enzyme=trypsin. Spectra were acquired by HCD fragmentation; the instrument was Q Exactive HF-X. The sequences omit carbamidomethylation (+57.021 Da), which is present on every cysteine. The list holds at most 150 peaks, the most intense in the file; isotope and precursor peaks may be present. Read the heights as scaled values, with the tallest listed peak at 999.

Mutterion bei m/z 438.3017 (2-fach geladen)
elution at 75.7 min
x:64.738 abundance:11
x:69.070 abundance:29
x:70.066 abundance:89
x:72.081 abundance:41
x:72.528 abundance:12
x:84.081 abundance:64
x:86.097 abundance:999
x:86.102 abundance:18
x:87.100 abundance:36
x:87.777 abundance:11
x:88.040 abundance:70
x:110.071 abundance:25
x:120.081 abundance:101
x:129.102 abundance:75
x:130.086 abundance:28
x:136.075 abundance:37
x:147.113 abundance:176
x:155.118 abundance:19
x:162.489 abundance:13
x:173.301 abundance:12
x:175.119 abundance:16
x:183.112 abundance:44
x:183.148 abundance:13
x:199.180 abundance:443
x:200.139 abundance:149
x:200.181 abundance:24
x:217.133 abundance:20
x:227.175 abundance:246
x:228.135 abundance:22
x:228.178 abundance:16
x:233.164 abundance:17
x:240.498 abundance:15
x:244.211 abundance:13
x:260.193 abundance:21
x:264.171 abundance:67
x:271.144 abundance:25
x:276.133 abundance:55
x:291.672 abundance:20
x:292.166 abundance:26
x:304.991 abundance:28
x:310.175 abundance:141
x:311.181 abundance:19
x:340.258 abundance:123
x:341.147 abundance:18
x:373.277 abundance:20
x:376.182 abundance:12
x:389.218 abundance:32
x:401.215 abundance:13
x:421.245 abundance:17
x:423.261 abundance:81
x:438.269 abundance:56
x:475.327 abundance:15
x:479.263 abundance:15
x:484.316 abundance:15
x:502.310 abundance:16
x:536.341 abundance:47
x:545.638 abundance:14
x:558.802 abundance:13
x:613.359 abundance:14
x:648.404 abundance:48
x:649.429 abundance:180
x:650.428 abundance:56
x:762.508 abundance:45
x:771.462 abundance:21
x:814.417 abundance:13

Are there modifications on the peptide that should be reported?
Nope.

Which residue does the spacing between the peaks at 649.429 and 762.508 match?
The observed gap, 113.079, agrees with the residue mass of leucine or isoleucine (L/I), 113.084.

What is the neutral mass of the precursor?
Take the m/z, subtract 1.00728, multiply what remains by 2, and you get 874.589 Da.

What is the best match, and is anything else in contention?
IILLLYK (90%)

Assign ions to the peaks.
{"84.081": "imm K-NH3", "86.097": "imm L/I", "87.100": "imm L/I iso1", "129.102": "y1-H2O+", "130.086": "y1-NH3+", "136.075": "imm Y", "147.113": "y1+", "199.180": "a2+", "200.181": "a2+ iso1", "227.175": "b2+", "228.178": "b2+ iso1", "292.166": "y2-H2O+", "310.175": "y2+", "311.181": "y2+ iso1", "340.258": "b3+", "423.261": "y3+", "536.341": "y4+", "649.429": "y5+", "650.428": "y5+ iso1", "762.508": "y6+"}

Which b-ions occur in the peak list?
b2 and b3.